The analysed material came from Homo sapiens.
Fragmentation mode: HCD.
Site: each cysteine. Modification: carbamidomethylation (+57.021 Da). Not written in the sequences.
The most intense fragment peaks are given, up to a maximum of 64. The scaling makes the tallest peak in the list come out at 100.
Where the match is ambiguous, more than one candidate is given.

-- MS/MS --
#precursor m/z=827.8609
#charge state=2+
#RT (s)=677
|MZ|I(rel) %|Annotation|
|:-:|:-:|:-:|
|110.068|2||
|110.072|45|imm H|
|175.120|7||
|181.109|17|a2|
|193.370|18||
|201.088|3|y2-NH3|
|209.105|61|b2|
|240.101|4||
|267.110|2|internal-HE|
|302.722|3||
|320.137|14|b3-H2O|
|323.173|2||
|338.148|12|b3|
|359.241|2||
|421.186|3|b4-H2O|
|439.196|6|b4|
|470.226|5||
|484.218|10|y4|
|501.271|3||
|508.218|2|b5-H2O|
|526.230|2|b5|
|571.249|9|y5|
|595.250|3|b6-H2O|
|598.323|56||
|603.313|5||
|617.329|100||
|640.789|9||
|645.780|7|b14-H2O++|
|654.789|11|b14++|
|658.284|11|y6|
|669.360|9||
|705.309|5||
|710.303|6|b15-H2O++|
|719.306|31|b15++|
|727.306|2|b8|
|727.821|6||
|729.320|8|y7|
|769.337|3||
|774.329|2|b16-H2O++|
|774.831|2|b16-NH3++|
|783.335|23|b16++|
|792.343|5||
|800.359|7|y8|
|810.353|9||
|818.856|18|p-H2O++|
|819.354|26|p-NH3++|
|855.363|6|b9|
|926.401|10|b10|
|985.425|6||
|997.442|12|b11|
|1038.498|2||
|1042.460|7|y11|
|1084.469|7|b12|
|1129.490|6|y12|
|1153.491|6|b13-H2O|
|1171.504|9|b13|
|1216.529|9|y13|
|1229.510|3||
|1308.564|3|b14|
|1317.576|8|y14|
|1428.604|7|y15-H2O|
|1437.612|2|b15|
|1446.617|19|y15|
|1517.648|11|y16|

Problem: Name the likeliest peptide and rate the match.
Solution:
- HAETSSGGQAASSHEQA - 99%

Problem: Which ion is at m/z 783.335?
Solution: The peak at m/z 783.335 belongs to b16++, i.e. the first 16 residues (HAETSSGGQAASSHEQ), charge 2+.

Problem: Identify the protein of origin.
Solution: Filaggrin (FLG, P20930), residues 1009 to 1025.